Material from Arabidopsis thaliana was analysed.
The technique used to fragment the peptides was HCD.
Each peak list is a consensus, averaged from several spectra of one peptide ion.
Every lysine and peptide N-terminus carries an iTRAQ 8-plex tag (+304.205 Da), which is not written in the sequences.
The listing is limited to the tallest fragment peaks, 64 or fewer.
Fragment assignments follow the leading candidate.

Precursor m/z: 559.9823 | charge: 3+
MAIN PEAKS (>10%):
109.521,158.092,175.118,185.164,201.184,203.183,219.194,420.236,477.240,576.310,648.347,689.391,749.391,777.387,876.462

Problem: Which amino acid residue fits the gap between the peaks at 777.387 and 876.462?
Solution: That is a gap of 99.075, so it matches valine (V) (residue mass 99.068).

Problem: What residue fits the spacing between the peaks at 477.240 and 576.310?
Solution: The gap amounts to 99.070; the matching residue is valine (V) at residue mass 99.068.

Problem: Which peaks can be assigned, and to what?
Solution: y1 at 175.118 | y5 at 477.240 | y6 at 576.310 | y7 at 689.391 | b1 at 420.236 | b3 at 648.347 | b4 at 777.387 | b5 at 876.462 | y1-17 at 158.092 | a4 at 749.391

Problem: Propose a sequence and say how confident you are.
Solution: DIDEVILVGGSTR [0.99]

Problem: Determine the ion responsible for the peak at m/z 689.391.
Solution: The signal at m/z 689.391 is annotated y7: the last 7 residues (LVGGSTR), charge 1+.

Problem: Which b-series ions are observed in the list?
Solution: b1, b3, b4 and b5.

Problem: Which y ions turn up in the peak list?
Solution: y1, y5, y6 and y7.

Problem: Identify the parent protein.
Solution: Heat shock 70 kDa protein 7, chloroplastic (HSP70-7, Q9LTX9), residues 404 to 416; it is shared, with other genes numbering 1.